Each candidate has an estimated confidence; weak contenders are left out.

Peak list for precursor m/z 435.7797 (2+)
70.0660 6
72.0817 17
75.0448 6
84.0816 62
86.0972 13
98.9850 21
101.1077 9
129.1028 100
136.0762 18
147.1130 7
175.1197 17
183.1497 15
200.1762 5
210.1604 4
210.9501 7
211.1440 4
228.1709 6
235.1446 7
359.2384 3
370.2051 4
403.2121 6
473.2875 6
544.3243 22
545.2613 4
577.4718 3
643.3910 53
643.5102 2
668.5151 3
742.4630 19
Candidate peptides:
1) KVVANALR (very strong)
Mass error: +0.2 ppm | Intensity explained: 53% | Backbone bonds with an ion: 6 of 7 | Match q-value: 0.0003 | Protein: ATP-dependent protease ATPase subunit ClpY (PF3D7_0907400, Q8I377) | Protein's organism: Plasmodium falciparum | Neutral mass: 869.545 Da | Order not shown by the fragments: A6-L7
Assignments:
70.0660 6 ?
72.0817 17 V immonium
75.0448 6 ?
84.0816 62 K-NH3 immonium
86.0972 13 L/I immonium
98.9850 21 ?
101.1077 9 a(1)+
129.1028 100 ?
136.0762 18 ?
147.1130 7 ?
175.1197 17 y(1)+
183.1497 15 ?
200.1762 5 a(2)+
210.1604 4 b(2)-H2O+
210.9501 7 ?
211.1440 4 b(2)-NH3+
228.1709 6 b(2)+
235.1446 7 ?
359.2384 3 y(3)+
370.2051 4 ?
403.2121 6 ?
473.2875 6 y(4)+
544.3243 22 y(5)+
545.2613 4 ?
577.4718 3 ?
643.3910 53 y(6)+
643.5102 2 ?
668.5151 3 ?
742.4630 19 y(7)+

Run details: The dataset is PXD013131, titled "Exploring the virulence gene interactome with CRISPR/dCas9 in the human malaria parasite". The origin of the sample is Plasmodium falciparum 3D7. Sample conditions: strain: 3D7. Enzyme used for proteolysis: trypsin. Note that the data were acquired on Q Exactive HF-X with HCD fragmentation.